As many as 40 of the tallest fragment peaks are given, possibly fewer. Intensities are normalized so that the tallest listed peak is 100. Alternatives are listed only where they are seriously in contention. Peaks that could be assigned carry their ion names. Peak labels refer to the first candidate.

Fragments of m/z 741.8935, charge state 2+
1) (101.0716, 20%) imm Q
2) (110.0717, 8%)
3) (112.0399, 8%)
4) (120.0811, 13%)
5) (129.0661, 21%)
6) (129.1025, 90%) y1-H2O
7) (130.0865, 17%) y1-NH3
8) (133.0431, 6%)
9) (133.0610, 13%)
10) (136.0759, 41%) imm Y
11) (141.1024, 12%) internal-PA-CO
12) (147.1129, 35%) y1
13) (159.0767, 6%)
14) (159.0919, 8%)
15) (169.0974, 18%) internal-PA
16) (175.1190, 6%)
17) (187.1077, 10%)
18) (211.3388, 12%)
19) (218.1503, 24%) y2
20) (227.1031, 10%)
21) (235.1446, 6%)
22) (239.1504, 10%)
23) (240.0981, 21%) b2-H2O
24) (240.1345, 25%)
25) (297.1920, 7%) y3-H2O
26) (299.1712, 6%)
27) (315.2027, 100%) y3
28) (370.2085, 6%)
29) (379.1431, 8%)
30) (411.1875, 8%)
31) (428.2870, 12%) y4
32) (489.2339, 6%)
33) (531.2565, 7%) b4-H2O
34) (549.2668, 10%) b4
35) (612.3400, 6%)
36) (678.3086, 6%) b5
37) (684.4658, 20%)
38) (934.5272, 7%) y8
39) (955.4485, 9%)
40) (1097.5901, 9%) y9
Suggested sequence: (ac)-SQKYELTYLPAK (99%)
Modified residues: acetylation on the N-terminus | Calculated mass: 1481.7766 Da | Share of listed intensity explained: 66% | Bond coverage: 7 of 11 | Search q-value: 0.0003 | Residues whose order the peaks leave open: S1-K3, L6-Y8

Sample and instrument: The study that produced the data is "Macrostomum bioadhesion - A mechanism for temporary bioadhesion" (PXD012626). The sample originates from Macrostomum lignano. Experimental condition: strain: DV1. The proteins underwent trypsin digestion. Instrument used: Q Exactive. Fragmentation used: HCD.